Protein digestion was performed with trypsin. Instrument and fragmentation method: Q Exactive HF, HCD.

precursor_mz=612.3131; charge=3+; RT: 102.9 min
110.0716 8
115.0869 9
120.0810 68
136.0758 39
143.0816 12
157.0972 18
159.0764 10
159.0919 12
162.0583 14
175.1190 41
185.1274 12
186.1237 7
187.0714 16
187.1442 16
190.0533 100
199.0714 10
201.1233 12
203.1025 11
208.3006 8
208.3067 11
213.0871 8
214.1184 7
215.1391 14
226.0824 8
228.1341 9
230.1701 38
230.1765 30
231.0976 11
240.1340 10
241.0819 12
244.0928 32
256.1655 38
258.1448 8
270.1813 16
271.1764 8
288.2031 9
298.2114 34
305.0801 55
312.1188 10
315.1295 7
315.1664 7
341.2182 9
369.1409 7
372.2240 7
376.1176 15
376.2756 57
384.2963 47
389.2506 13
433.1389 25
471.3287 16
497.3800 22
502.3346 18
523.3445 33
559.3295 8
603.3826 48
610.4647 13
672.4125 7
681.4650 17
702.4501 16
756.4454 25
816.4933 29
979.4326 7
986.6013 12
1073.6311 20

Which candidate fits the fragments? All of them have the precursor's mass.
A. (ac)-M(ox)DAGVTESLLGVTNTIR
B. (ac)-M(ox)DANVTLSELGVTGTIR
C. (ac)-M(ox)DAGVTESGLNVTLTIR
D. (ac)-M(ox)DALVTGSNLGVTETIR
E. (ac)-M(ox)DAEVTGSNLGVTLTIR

Option C, (ac)-M(ox)DAGVTESGLNVTLTIR. Totals of matched b and y ions: 9 for A, 7 for B, 13 for C, 6 for D and 11 for E.

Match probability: 0.99
Peak identities:
a1: 162.0583
y1: 175.1190
y3-H2O++: 186.1237
b1: 190.0533
int. AGV: 228.1341
int. GVT-H2O: 240.1340
b2-CH4SO: 241.0819
int. DAG: 244.0928
int. GVT: 258.1448
y2-NH3: 271.1764
y2: 288.2031
b2: 305.0801
b3-CH4SO: 312.1188
int. NVT: 315.1664
b4-CH4SO: 369.1409
y3-NH3: 372.2240
b3: 376.1176
y3: 389.2506
b4: 433.1389
y4: 502.3346
y5: 603.3826
y6: 702.4501
y7: 816.4933
y9: 986.6013
y10: 1073.6311